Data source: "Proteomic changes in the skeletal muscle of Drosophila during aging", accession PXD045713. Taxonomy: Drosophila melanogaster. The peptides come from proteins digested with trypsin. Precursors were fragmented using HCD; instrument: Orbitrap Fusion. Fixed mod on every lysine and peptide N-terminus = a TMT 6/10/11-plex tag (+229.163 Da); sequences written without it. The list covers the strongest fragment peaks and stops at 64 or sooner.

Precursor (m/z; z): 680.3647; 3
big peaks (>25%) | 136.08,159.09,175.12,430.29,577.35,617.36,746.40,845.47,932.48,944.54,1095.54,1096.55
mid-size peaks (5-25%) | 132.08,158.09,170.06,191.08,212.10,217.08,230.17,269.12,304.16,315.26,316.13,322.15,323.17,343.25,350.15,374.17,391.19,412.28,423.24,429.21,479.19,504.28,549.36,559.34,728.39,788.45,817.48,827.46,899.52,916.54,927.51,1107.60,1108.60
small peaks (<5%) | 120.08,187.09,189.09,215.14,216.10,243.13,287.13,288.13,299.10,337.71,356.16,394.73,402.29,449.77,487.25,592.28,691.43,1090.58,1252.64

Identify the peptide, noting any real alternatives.
LSFPNGVYWELLSER (0.99)

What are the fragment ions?
  120.08 imm(F)
  136.08 imm(Y)
  158.09 y1-NH3
  159.09 imm(W)
  175.12 y1
  189.09 int. SE-CO
  212.10 int. PN
  215.14 int. EL-CO
  217.08 int. SE
  230.17 tag ion
  243.13 int. EL
  269.12 int. PNG
  287.13 y2-NH3
  288.13 int. WE-CO
  304.16 y2
  315.26 a1
  316.13 int. WE
  322.15 int. YW-CO
  343.25 b1
  350.15 int. YW
  374.17 y3-NH3
  391.19 y3
  402.29 a2
  412.28 b2-H2O
  429.21 int. WEL
  430.29 b2
  479.19 int. YWE
  487.25 y4-NH3
  504.28 y4
  549.36 a3
  559.34 b3-H2O
  577.35 b3
  592.28 int. YWEL
  617.36 y5
  728.39 y6-H2O
  746.40 y6
  788.45 b5
  817.48 a6
  827.46 b6-H2O
  845.47 b6
  916.54 a7
  927.51 b7-NH3
  932.48 y7
  944.54 b7
  1090.58 b8-NH3
  1095.54 y8
  1096.55 y8 isotope
  1107.60 b8
  1108.60 b8 isotope

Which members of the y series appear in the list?
y1, y2, y3, y4, y5, y6, y7 and y8.

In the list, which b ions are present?
b1, b2, b3, b5, b6, b7 and b8.

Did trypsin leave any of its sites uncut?
Missed cleavages: none.

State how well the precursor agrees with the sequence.
m/z calculated: 680.3648. Resulting error: -0.2 ppm.